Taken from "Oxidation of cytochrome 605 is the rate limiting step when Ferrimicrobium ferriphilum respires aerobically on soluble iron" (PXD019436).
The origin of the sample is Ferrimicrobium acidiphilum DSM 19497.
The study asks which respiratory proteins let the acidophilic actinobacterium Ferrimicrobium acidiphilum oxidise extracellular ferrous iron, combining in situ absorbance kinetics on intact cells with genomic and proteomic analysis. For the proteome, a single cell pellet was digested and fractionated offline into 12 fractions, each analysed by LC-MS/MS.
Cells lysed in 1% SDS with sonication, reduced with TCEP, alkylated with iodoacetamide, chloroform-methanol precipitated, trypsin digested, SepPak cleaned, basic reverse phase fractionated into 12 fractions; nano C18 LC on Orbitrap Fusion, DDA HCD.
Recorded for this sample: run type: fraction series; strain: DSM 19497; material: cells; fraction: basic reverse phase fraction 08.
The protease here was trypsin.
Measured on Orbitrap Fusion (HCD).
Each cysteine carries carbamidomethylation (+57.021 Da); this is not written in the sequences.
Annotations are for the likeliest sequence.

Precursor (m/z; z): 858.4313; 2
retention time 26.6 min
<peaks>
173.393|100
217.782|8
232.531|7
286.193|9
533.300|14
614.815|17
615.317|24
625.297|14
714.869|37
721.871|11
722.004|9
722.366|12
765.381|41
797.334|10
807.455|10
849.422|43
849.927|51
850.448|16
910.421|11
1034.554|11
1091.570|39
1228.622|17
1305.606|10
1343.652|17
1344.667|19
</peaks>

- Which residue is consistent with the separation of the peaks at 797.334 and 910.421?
  Delta = 113.087; match: leucine or isoleucine (L/I) (residue mass 113.084).

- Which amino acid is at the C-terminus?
  Arginine, written R.

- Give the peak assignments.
  533.300: y5 | 614.815: y12 2+ | 615.317: y12 2+ M+1 | 625.297: b6 | 721.871: y14 2+ | 765.381: y15 2+ | 797.334: b8 | 849.422: precursor-H2O 2+ | 849.927: precursor-NH3 2+ | 910.421: b9 | 1034.554: y10 | 1091.570: y11 | 1228.622: y12 | 1343.652: y13 | 1344.667: y13 M+1

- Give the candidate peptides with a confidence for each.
  SVSVDHGDLSSVALSSR, 0.99

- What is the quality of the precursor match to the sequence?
  Computed m/z 858.4316, giving -0.3 ppm error.

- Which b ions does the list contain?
  b6, b8 and b9.

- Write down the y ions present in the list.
  y5, y10, y11, y12, y13, y14 and y15.

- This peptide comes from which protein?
  DNA integrity scanning protein DisA (disA, A0A0D8FUP1), residues 284 to 300.